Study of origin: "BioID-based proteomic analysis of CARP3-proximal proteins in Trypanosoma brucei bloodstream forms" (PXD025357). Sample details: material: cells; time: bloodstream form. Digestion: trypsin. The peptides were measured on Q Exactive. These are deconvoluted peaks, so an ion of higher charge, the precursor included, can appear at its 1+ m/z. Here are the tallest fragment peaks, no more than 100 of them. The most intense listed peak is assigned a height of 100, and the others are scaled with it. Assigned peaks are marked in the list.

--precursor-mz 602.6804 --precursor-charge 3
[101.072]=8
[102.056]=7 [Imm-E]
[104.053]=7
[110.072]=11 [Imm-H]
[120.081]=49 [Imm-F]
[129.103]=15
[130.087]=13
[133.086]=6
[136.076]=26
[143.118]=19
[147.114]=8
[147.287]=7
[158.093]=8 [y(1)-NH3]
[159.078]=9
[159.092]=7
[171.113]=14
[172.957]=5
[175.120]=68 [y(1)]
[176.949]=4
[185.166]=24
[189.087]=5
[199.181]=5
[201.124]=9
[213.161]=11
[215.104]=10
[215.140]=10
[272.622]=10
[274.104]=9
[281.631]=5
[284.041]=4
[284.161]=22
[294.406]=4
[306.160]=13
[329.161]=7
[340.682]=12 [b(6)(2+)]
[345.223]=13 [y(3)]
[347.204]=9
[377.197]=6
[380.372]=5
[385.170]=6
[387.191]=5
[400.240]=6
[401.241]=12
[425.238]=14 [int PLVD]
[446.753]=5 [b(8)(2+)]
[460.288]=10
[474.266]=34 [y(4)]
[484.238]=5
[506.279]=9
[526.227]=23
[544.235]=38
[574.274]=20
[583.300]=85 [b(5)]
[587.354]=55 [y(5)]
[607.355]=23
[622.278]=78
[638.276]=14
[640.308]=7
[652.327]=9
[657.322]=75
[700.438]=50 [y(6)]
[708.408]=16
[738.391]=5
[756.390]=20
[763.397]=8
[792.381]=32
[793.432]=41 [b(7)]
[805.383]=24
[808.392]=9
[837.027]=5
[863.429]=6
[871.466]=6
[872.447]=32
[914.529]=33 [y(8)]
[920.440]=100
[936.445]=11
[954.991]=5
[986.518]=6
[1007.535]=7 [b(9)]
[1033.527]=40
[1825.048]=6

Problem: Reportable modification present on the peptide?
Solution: No, none to report.

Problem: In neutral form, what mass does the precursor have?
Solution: Multiplying (m/z − 1.00728) by 3 gives a neutral mass of 1805.019 Da.

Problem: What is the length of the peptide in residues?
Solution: 16 residues in total.

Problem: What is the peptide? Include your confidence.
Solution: HNLFAPLVDVLIEAVR (confidence 99%)

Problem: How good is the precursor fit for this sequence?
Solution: The expected m/z is 602.6806, making the error -0.3 ppm.